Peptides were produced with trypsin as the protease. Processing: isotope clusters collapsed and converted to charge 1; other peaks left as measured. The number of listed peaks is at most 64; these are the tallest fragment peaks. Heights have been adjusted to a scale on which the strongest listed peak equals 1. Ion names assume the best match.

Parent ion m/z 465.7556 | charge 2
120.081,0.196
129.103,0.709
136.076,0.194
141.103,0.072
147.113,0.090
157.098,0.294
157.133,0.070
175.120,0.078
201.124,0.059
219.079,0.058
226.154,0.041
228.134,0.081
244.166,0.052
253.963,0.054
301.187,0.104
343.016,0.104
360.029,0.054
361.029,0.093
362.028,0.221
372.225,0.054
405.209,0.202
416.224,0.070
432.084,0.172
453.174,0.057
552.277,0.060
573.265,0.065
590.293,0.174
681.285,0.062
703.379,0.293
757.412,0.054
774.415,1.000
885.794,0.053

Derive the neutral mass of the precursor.
First m/z − 1.00728, then × 2: 929.497 Da.

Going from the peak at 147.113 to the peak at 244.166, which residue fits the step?
The residue mass of proline (P) is 97.053, which matches the gap of 97.053.

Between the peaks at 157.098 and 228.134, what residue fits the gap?
Subtraction gives 71.036, which matches the residue mass of alanine (A) (71.037).

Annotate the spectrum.
y1+ +K (147.113), y2+ +P (244.166), y3+ +G (301.187), y4+ +A (372.225), y5+ +W(+31.99) (590.293), y6+ +L (703.379), y7+ +A (774.415), b2+ +GV (157.098), b3+ +A (228.134), y2-H2O+ (226.154), y5-NH3+ (573.265), a2+ (129.103)

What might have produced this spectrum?
GVALW(+31.99)AGPK
Est. probability: 0.90

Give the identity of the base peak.
Ion: y7+. m/z: 774.415. Corresponds to the last 7 residues (ALWAGPK), charge 1+.